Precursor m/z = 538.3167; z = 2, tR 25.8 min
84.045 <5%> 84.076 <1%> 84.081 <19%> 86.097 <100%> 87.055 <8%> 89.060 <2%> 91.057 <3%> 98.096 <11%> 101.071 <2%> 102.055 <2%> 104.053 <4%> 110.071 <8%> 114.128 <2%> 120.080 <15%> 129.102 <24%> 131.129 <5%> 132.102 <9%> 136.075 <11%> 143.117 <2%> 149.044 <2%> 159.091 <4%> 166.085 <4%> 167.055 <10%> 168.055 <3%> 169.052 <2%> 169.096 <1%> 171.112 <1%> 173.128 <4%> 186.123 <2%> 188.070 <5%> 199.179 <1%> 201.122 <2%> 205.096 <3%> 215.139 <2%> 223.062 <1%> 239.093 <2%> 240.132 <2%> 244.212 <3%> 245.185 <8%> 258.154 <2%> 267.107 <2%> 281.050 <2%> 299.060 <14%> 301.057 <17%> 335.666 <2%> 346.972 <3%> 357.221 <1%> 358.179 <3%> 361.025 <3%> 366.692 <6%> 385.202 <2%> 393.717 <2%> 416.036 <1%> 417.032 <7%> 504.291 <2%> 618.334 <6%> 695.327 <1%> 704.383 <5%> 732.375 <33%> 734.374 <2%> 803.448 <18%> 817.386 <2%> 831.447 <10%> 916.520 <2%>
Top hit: TRVFNNVLL (near certain, 99%)
Molecular formula: C49H82N14O13 | Monoisotopic mass: 1074.6186 Da | Mass error: +0.2 ppm | Explained intensity: 51% | Bonds covered: 7 of 8 | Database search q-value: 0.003 | Protein: Nck-associated protein 1 (NCKAP1, Q9Y2A7) | Location: 762-770 | Taxon: Homo sapiens | Precursor neutral mass: 1074.619 Da | Order not fixed by the main ion series: T1-R2
Identified fragments: 132.102 [y1], 245.185 [y2], 258.154 [b2], 357.221 [b3], 504.291 [b4], 618.334 [b5], 732.375 [b6], 366.692 [b6++], 831.447 [b7], 358.179 [b6-NH3++], 704.383 [a6], 803.448 [a7], 86.097 [immonium L/I], 87.055 [immonium N], 120.080 [immonium F]

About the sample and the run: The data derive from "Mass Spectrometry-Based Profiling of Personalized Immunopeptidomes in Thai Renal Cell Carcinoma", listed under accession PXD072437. Organism of origin: Homo sapiens. Sample details: material: kidney tumour tissue; clinical group: renal cell carcinoma; extract: HLA class I immunopeptides (W6/32 immunoprecipitation); fraction: 6. Protease digestion: not performed. What were the spectra measured on? Q Exactive HF.